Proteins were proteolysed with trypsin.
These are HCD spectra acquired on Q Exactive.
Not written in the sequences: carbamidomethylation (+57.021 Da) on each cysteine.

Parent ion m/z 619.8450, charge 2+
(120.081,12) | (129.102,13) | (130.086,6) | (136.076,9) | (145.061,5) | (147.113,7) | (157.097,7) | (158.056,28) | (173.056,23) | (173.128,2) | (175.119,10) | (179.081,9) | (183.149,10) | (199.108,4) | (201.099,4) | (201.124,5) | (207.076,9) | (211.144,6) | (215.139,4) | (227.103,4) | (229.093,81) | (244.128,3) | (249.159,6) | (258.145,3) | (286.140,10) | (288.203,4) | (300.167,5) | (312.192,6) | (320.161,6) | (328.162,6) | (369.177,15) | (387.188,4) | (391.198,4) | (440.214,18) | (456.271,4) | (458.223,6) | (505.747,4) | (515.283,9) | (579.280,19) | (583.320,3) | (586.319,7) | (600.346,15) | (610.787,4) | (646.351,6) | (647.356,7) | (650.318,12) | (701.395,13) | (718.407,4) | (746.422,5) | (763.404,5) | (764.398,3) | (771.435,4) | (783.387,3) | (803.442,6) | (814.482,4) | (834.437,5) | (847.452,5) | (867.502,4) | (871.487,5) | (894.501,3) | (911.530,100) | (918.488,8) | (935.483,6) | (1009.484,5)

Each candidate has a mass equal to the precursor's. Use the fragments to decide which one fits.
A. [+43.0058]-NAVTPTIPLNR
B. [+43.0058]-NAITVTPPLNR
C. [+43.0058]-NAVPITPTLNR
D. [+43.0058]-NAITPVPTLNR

Final answer: C, [+43.0058]-NAVPITPTLNR.

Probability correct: 0.90
Annotated peaks:
y1 175.119
y5 600.346
y6 701.395
y7 814.482
y8 911.530
y8²⁺ 456.271
b1 158.056
b2 229.093
b3 328.162
y5-NH3 583.320
y8-NH3 894.501
a2 201.099
a3 300.167
int. PI-CO 183.149
int. TP 199.108
int. PI 211.144
int. IT 215.139
int. PIT 312.192